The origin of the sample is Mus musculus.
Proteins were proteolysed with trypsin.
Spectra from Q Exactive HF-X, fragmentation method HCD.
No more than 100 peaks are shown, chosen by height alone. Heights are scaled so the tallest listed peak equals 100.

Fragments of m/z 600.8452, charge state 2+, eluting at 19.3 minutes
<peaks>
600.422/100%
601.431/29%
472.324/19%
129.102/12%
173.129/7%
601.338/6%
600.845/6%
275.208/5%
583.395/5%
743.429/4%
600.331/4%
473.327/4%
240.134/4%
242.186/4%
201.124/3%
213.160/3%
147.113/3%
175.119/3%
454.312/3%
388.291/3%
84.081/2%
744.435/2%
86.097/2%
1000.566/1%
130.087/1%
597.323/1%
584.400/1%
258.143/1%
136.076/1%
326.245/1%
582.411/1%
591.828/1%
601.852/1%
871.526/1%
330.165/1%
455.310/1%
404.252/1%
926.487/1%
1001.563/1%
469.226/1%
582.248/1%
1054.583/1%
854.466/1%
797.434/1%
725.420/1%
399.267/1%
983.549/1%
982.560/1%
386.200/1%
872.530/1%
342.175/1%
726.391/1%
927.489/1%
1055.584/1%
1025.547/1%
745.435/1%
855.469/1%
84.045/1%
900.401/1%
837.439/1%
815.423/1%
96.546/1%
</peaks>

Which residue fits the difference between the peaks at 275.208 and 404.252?
The difference is 129.044, which corresponds to glutamate (E), residue mass 129.043.

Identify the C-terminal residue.
K (lysine).

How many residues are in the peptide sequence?
Peptide length = 10 residues.

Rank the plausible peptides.
* SIEKPIEEKK	0.99

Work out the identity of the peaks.
147.113: y1
275.208: y2
404.252: y3
743.429: y6
871.526: y7
1000.566: y8
201.124: b2
330.165: b3
797.434: b7
926.487: b8
1054.583: b9
129.102: y1-18
130.087: y1-17
725.420: y6-18
982.560: y8-18
983.549: y8-17
173.129: a2
600.845: prec^2
469.226: internal-PIEE
597.323: internal-PIEEK
84.045: immonium E-18
84.081: immonium K-17
86.097: immonium L/I
744.435: y6 iso1
745.435: y6 iso2
872.530: y7 iso1
927.489: b8 iso1
1001.563: y8 iso1
1055.584: b9 iso1

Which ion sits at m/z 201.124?
The annotation at m/z 201.124 is b2, which stands for the first 2 residues (SI), charge 1+.

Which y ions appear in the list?
y1, y2, y3, y6, y7 and y8.

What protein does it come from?
ESF1 homolog (Esf1, Q3V1V3), residues 107 to 116.

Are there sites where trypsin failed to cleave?
Number missed: 1, directly after K9.